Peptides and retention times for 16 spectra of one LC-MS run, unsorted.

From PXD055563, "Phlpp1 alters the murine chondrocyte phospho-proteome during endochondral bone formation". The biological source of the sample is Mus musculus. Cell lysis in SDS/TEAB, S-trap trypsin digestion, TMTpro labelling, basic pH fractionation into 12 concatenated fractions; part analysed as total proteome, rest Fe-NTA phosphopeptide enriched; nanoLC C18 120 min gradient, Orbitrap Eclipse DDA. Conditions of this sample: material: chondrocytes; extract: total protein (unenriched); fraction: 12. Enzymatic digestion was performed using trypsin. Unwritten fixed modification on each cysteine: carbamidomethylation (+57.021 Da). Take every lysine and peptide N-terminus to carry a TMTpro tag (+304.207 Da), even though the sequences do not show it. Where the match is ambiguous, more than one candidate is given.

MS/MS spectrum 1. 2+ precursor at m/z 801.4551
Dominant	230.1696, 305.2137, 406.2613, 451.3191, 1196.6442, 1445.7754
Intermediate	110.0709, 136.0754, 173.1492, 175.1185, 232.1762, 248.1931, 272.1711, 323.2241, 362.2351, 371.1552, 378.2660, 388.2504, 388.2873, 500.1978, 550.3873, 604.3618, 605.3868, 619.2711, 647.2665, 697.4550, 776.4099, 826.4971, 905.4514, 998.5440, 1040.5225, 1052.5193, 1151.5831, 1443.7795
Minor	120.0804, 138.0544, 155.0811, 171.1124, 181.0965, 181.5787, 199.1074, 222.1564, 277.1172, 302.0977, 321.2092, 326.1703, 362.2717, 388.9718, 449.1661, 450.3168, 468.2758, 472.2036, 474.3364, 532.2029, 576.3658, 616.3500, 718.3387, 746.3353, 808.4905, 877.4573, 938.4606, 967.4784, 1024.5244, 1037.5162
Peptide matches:
1. TPTGDEFVK (prob. 99%)
Identified fragments: 120.08 F immonium, 171.11 int. PT-CO, 181.10 int. PT-H2O, 199.11 int. PT, 277.12 int. EF, 302.10 int. GDE, 305.21 intact tag, 371.16 int. PTGD, 378.27 a(1), 406.26 b(1), 449.17 int. GDEF, 451.32 y(1), 500.20 int. PTGDE, 550.39 y(2), 576.37 a(3), 604.36 b(3), 647.27 int. PTGDEF, 697.46 y(3), 776.41 b(5), 808.49 y(4)-H2O, 826.50 y(4), 877.46 a(6), 905.45 b(6), 998.54 y(6), 1024.52 a(7), 1052.52 b(7), 1151.58 b(8), 1196.64 y(8)
Retention time: 68.1 min

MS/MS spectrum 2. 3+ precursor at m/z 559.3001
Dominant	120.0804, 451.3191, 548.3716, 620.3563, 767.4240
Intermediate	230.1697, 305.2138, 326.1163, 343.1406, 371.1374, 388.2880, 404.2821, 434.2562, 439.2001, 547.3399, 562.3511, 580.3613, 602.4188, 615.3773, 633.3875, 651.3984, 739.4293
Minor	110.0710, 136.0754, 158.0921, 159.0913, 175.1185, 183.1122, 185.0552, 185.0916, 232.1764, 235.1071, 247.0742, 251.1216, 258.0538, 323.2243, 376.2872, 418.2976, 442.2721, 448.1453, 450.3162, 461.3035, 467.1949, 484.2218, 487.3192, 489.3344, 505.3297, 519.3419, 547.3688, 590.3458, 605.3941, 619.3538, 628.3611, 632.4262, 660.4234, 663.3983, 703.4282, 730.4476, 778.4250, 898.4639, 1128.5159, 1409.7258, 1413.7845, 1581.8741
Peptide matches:
1. VTDFMDDPK (prob. 99%)
Identified fragments: 120.08 F immonium, 247.07 int. MD, 305.21 intact tag, 376.29 a(1), 404.28 b(1), 451.32 y(1), 487.32 b(2)-H2O, 505.33 b(2), 548.37 y(2), 620.36 b(3), 663.40 y(3), 739.43 a(4), 767.42 b(4), 778.43 y(4), 898.46 b(5), 1128.52 b(7)
Retention time: 84.8 min

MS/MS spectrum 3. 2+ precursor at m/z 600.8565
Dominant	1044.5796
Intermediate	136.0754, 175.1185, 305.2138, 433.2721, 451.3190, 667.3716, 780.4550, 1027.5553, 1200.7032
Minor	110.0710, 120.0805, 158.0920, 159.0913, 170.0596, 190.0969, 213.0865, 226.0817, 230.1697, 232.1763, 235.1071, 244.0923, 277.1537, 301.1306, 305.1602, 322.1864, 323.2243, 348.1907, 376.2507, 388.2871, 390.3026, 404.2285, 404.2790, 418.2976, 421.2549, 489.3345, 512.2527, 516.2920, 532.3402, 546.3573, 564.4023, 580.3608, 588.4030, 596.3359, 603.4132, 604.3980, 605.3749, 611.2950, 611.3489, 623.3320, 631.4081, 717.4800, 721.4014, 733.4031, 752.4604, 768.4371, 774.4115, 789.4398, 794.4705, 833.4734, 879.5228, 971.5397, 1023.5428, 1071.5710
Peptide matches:
1. QYAIVFR (prob. 99%)
Identified fragments: 120.08 F immonium, 136.08 Y immonium, 158.09 y(1)-NH3, 175.12 y(1), 305.16 y(2)-NH3, 305.21 intact tag, 322.19 y(2), 348.19 int. YAI, 404.23 y(3)-NH3, 421.25 y(3), 433.27 b(1), 596.34 b(2), 605.37 y(5), 667.37 b(3), 752.46 a(4), 768.44 y(6), 780.46 b(4), 879.52 b(5), 1200.70 parent
Retention time: 80.0 min

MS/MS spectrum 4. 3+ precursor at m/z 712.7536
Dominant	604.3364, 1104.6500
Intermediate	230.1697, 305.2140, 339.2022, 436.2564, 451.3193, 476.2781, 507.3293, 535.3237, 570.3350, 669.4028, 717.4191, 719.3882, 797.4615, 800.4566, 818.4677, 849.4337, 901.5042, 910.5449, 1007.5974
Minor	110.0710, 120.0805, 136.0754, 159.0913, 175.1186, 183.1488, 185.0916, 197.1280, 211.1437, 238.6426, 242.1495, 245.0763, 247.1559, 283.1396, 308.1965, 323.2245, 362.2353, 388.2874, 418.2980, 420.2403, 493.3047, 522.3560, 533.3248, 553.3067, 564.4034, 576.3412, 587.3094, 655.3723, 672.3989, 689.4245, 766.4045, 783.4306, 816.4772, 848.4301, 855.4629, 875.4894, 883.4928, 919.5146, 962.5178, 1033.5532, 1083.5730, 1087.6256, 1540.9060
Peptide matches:
1. GNQLTTLPPLQVPGQLR (prob. 99%)
Identified fragments: 175.12 y(1), 183.15 int. LP-CO, 197.13 int. VP, 211.14 int. LP, 242.15 int. QL, 283.14 int. PGQ, 305.21 intact tag, 308.20 int. LPP, 339.20 int. PLQ, 362.24 b(1), 436.26 int. PPLQ, 476.28 b(2), 535.32 int. PPLQV, 553.31 y(5)-NH3, 570.34 y(5), 576.34 a(3), 587.31 b(3)-NH3, 604.34 b(3), 669.40 y(6), 689.42 a(4), 717.42 b(4), 797.46 y(7), 800.46 b(5)-H2O, 818.47 b(5), 901.50 b(6)-H2O, 910.54 y(8), 919.51 b(6), 1007.60 y(9), 1087.63 y(10)-NH3, 1104.65 y(10)
Retention time: 101.9 min

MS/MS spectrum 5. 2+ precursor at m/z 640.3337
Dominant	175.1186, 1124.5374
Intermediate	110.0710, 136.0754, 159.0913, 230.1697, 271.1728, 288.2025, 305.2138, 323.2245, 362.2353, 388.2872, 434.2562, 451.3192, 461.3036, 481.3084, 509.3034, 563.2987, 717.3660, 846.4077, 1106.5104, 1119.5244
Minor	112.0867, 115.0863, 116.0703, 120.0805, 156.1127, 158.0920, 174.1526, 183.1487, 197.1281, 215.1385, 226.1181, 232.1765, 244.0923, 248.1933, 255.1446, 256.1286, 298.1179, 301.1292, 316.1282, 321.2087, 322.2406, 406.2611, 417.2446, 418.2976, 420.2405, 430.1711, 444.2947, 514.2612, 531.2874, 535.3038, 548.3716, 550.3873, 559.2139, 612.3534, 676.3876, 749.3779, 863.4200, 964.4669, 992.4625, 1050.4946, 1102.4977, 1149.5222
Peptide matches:
1. EEWNEIR (prob. 99%)
Identified fragments: 112.09 R-NH3 immonium, 158.09 y(1)-NH3, 159.09 W immonium, 175.12 y(1), 271.17 y(2)-NH3, 288.20 y(2), 305.21 intact tag, 406.26 a(1), 417.24 y(3), 430.17 int. EWN, 434.26 b(1), 514.26 y(4)-NH3, 531.29 y(4), 535.30 a(2), 559.21 int. EWNE, 563.30 b(2), 717.37 y(5), 749.38 b(3), 846.41 y(6), 863.42 b(4), 964.47 a(5), 992.46 b(5)
Retention time: 61.7 min

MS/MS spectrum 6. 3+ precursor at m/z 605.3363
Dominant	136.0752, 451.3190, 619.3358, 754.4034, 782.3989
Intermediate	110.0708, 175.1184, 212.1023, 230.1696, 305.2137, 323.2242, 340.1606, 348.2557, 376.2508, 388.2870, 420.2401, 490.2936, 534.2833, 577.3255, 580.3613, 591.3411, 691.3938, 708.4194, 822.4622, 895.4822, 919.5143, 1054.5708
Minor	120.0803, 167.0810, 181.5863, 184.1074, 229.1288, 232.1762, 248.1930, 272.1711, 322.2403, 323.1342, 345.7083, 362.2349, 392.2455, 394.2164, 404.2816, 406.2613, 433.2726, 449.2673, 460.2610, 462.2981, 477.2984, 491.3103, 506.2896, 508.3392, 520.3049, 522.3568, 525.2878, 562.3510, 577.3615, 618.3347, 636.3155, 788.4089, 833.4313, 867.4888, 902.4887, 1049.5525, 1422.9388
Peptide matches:
1. ANEYLPNQEK (prob. 99%)
Identified fragments: 136.08 Y immonium, 184.11 int. PN-CO, 212.10 int. PN, 305.21 intact tag, 340.16 int. PNQ, 345.71 y(3)-H2O++, 348.26 a(1), 376.25 b(1), 451.32 y(1), 460.26 y(5)++, 462.30 a(2), 490.29 b(2), 562.35 y(2)-H2O, 580.36 y(2), 591.34 a(3), 619.34 b(3), 691.39 y(3)-NH3, 708.42 y(3), 754.40 a(4), 782.40 b(4), 822.46 y(4), 867.49 a(5), 895.48 b(5), 902.49 y(5)-NH3, 919.51 y(5)
Retention time: 61.9 min

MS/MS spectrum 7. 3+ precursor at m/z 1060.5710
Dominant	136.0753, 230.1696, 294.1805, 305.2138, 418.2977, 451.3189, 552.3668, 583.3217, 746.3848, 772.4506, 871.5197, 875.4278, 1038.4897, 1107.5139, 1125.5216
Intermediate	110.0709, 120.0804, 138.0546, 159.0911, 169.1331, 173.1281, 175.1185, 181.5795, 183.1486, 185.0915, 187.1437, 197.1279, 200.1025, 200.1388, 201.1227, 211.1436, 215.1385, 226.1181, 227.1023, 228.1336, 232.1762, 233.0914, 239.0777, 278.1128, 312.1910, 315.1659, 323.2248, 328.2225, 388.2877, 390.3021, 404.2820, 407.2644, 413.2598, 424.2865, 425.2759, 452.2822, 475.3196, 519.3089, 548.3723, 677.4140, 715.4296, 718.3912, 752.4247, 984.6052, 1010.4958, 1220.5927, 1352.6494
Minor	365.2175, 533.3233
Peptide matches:
1. FMYEYSINYGQAPLTLLVGYTK (prob. 99%)
Identified fragments: 120.08 F immonium, 136.08 Y immonium, 173.13 int. SI-CO, 183.15 int. PL-CO, 187.14 int. LT-CO, 197.13 int. LT-H2O, 200.10 int. QA, 200.14 int. IN-CO, 201.12 int. SI, 211.14 int. PL, 215.14 int. LT, 228.13 int. IN, 278.11 int. NY, 294.18 int. PLT-H2O, 305.21 intact tag, 312.19 int. PLT, 315.17 int. SIN, 328.22 int. LTL, 424.29 a(1), 425.28 int. PLTL, 451.32 y(1), 452.28 b(1), 552.37 y(2), 583.32 b(2), 715.43 y(3), 718.39 a(3), 746.38 b(3), 772.45 y(4), 871.52 y(5), 875.43 b(4), 984.61 y(6), 1010.50 a(5), 1038.49 b(5), 1107.51 b(6)-H2O, 1125.52 b(6), 1220.59 b(7)-H2O, 1352.65 b(8)
Retention time: 127.4 min

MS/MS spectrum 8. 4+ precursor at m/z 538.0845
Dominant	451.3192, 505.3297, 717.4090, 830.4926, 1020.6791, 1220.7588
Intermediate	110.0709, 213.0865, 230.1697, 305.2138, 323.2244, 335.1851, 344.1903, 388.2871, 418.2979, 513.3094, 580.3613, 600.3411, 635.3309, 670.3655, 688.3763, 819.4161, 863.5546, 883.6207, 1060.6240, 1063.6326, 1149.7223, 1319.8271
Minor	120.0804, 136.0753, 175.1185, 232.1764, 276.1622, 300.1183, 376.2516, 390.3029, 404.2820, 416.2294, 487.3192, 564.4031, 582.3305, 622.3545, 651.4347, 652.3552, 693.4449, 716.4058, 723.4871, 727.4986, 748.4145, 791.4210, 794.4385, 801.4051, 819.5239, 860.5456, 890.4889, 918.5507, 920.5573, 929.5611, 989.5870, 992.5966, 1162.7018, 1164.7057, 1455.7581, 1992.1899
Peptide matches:
1. LSPDIVAEHKK (prob. 99%)
Identified fragments: 110.07 H immonium, 213.09 int. PD, 300.12 int. SPD, 305.21 intact tag, 390.30 a(1), 418.30 b(1), 451.32 y(1), 487.32 b(2)-H2O, 505.33 b(2), 717.41 b(4), 830.49 b(5), 883.62 y(2), 929.56 b(6), 1020.68 y(3), 1149.72 y(4), 1220.76 y(5), 1319.83 y(6)
Retention time: 67.5 min

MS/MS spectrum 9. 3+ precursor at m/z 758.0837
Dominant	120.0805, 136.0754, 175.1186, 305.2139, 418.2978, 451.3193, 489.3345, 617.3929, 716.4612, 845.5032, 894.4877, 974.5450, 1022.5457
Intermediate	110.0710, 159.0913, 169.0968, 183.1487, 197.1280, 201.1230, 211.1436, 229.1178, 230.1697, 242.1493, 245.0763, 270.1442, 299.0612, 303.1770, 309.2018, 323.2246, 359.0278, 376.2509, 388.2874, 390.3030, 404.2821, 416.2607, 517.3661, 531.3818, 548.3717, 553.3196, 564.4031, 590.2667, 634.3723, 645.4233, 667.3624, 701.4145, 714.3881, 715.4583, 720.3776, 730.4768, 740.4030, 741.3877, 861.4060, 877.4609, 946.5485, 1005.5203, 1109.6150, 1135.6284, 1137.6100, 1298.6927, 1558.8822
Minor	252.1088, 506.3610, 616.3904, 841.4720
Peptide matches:
1. LAQLDEYLQNLNHIQR (prob. 99%)
Identified fragments: 110.07 H immonium, 136.08 Y immonium, 175.12 y(1), 201.12 int. LD-CO, 229.12 int. LD, 242.15 int. QL, 245.08 int. DE, 252.11 int. NH, 303.18 y(2), 305.21 intact tag, 390.30 a(1), 416.26 y(3), 418.30 b(1), 489.33 b(2), 553.32 y(4), 617.39 b(3), 667.36 y(5), 730.48 b(4), 845.50 b(5), 877.46 y(7)-NH3, 894.49 y(7), 946.55 a(6), 974.55 b(6), 1005.52 y(8)-NH3, 1022.55 y(8), 1109.62 a(7), 1135.63 y(9), 1137.61 b(7), 1298.69 y(10)
Retention time: 111.8 min

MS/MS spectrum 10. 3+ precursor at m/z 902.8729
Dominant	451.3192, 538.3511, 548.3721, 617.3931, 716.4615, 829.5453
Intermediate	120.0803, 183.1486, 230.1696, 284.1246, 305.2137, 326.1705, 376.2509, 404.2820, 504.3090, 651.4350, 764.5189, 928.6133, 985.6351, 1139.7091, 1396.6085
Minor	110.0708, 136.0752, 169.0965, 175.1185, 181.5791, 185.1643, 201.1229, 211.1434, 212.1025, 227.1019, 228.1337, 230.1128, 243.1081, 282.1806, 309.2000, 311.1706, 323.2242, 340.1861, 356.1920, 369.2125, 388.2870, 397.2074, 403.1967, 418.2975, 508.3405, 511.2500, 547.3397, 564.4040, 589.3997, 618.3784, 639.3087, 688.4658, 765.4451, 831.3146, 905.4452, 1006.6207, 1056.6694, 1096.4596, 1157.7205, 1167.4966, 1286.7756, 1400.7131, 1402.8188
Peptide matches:
1. AQLVLVGATFPEGLNQLLSK (prob. 99%)
Identified fragments: 120.08 F immonium, 201.12 int. LS, 212.10 int. GAT-H2O, 227.10 int. PE, 228.13 int. LN, 230.11 int. GAT, 243.11 int. NQ, 284.12 int. PEG, 305.21 intact tag, 356.19 int. LNQ, 376.25 b(1), 397.21 int. PEGL, 451.32 y(1), 504.31 b(2), 511.25 int. PEGLN, 538.35 y(2), 589.40 a(3), 617.39 b(3), 639.31 int. PEGLNQ, 651.44 y(3), 688.47 a(4), 716.46 b(4), 764.52 y(4), 829.55 b(5), 928.61 b(6), 985.64 b(7), 1006.62 y(6), 1056.67 b(8), 1139.71 b(9)-H2O, 1157.72 b(9), 1286.78 b(10)-H2O, 1402.82 y(10)
Retention time: 128.3 min

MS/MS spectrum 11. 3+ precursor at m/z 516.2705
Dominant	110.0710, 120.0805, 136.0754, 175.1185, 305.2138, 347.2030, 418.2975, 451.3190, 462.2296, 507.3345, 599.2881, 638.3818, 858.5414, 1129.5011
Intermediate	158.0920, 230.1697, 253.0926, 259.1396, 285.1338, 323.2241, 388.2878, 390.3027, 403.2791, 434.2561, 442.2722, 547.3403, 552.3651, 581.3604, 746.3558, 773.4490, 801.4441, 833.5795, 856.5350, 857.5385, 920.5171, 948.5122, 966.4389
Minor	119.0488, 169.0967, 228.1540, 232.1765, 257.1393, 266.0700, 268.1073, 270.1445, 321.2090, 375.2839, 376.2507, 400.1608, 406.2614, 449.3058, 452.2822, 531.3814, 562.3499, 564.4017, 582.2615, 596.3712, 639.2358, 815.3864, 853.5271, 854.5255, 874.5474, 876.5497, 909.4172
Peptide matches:
1. LYGYFHDATR (prob. 99%)
Identified fragments: 110.07 H immonium, 120.08 F immonium, 136.08 Y immonium, 158.09 y(1)-NH3, 175.12 y(1), 253.09 int. HD, 257.14 int. FH-CO, 259.14 y(2)-NH3, 285.13 int. FH, 305.21 intact tag, 347.20 y(3), 390.30 a(1), 400.16 int. FHD, 418.30 b(1), 462.23 y(4), 581.36 b(2), 582.26 y(5)-NH3, 599.29 y(5), 638.38 b(3), 746.36 y(6), 773.45 a(4), 801.44 b(4), 909.42 y(7), 920.52 a(5), 948.51 b(5), 966.44 y(8), 1129.50 y(9)
Retention time: 73.6 min

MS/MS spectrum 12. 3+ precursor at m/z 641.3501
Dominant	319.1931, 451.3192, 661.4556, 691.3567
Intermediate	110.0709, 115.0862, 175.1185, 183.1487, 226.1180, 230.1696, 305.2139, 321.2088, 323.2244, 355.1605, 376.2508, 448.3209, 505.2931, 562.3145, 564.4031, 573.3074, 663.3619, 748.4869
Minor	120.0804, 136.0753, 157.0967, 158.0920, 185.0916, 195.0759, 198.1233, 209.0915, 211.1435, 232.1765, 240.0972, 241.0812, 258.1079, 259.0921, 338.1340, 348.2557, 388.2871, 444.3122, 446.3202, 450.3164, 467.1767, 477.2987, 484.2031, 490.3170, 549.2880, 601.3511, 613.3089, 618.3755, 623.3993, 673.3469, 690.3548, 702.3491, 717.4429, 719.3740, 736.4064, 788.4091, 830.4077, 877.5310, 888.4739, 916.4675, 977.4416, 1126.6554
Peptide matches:
1. AEGEPQEESPLK (prob. 99%)
Identified fragments: 157.10 int. SP-CO, 183.15 int. PL-CO, 185.09 int. SP, 198.12 int. PQ-CO, 211.14 int. PL, 226.12 int. PQ, 240.10 int. QE-H2O, 241.08 int. EE-H2O, 258.11 int. QE, 259.09 int. EE, 305.21 intact tag, 348.26 a(1), 355.16 int. EPQ, 376.25 b(1), 451.32 y(1), 477.30 a(2), 484.20 int. EPQE, 505.29 b(2), 562.31 b(3), 564.40 y(2), 661.46 y(3), 663.36 a(4), 673.35 b(4)-H2O, 691.36 b(4), 748.49 y(4), 788.41 b(5), 877.53 y(5), 888.47 a(6), 916.47 b(6)
Retention time: 59.6 min

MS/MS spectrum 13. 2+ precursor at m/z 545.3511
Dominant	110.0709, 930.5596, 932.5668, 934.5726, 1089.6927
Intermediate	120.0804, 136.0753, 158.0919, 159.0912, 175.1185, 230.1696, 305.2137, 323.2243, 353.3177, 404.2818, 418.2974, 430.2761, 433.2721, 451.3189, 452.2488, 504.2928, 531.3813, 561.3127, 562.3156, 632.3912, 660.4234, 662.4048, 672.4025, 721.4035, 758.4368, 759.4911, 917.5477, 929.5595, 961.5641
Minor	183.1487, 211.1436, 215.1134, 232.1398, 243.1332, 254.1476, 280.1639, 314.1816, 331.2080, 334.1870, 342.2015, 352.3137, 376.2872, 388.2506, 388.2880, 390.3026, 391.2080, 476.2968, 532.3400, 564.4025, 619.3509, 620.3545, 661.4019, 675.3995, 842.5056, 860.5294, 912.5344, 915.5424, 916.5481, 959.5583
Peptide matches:
1. ILEVVGR (prob. 99%)
Identified fragments: 158.09 y(1)-NH3, 175.12 y(1), 215.11 y(2)-NH3, 232.14 y(2), 280.16 y(5)++, 305.21 intact tag, 314.18 y(3)-NH3, 331.21 y(3), 390.30 a(1), 418.30 b(1), 430.28 y(4), 531.38 b(2), 660.42 b(3), 672.40 y(6), 759.49 b(4), 1089.69 parent
Retention time: 85.4 min

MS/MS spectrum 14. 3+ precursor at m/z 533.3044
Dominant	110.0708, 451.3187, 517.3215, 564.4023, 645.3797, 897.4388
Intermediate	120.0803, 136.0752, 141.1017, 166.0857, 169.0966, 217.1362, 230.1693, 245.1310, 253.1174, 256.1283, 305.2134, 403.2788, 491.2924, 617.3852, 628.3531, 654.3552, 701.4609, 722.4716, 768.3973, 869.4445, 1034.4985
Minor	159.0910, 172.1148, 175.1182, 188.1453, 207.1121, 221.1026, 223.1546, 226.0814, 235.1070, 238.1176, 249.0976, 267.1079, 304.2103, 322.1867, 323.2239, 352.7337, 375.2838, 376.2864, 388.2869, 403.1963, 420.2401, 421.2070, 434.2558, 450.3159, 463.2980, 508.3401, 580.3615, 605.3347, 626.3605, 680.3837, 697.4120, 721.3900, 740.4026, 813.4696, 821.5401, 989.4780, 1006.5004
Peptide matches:
1. WYNEHLK (prob. 99%)
Identified fragments: 110.07 H immonium, 136.08 Y immonium, 159.09 W immonium, 305.21 intact tag, 451.32 y(1), 463.30 a(1), 491.29 b(1), 564.40 y(2), 626.36 a(2), 654.36 b(2), 701.46 y(3), 740.40 a(3), 768.40 b(3), 813.47 y(4)-NH3, 869.44 a(4), 897.44 b(4), 1006.50 a(5), 1034.50 b(5)
Retention time: 66.7 min

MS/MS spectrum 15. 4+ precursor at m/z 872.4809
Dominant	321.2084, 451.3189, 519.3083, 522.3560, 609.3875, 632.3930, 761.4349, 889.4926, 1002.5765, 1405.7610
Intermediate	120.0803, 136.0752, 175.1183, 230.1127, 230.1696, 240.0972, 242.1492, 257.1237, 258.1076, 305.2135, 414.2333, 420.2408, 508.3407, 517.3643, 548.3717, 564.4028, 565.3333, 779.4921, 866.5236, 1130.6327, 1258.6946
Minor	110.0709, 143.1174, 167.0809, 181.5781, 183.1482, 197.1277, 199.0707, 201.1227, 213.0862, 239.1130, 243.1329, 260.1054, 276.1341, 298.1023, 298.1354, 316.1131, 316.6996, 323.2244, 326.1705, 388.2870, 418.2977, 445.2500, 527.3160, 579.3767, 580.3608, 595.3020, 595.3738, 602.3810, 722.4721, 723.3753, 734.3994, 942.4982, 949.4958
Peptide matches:
1. DVLEQIQQFLATQLIMQTSESGISAK (prob. 99%)
Identified fragments: 120.08 F immonium, 201.12 int. IS, 230.11 int. TQ, 240.10 int. EQ-H2O, 242.15 int. QI, 243.13 int. LE, 257.12 int. QQ, 258.11 int. EQ, 260.11 int. MQ, 276.13 int. QF, 305.21 intact tag, 414.23 int. LATQ, 420.24 b(1), 451.32 y(1), 519.31 b(2), 522.36 y(2), 609.39 y(3), 632.39 b(3), 722.47 y(4), 761.43 b(4), 779.49 y(5), 866.52 y(6), 889.49 b(5), 1002.58 b(6), 1130.63 b(7), 1258.69 b(8), 1405.76 b(9)
Retention time: 133.6 min

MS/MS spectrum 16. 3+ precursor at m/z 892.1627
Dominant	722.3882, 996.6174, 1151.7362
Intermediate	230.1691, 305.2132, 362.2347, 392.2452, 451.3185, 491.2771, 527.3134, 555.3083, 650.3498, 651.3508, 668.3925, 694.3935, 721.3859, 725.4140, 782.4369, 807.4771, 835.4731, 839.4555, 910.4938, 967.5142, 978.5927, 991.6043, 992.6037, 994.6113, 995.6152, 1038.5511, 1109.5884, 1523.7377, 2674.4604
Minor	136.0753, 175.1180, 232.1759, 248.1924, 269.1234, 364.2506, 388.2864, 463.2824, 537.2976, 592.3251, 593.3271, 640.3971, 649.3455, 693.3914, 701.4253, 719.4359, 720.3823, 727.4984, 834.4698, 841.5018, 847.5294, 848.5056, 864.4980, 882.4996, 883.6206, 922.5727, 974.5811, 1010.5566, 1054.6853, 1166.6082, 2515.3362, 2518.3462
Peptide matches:
1. SYLGGGAGAAGGGGADPGNKK (prob. 99%)
Identified fragments: 136.08 Y immonium, 269.12 int. PGN, 305.21 intact tag, 364.25 a(1), 392.25 b(1), 451.32 y(1), 527.31 a(2), 537.30 b(2)-H2O, 555.31 b(2), 640.40 a(3), 668.39 b(3), 701.43 int. PGNK, 725.41 b(4), 782.44 b(5), 839.46 b(6), 882.50 a(7), 883.62 y(2), 910.49 b(7), 967.51 b(8), 1010.56 a(9), 1038.55 b(9), 1054.69 y(4), 1109.59 b(10), 1151.74 y(5), 1166.61 b(11), 1523.74 b(16), 2674.46 parent
Retention time: 58.4 min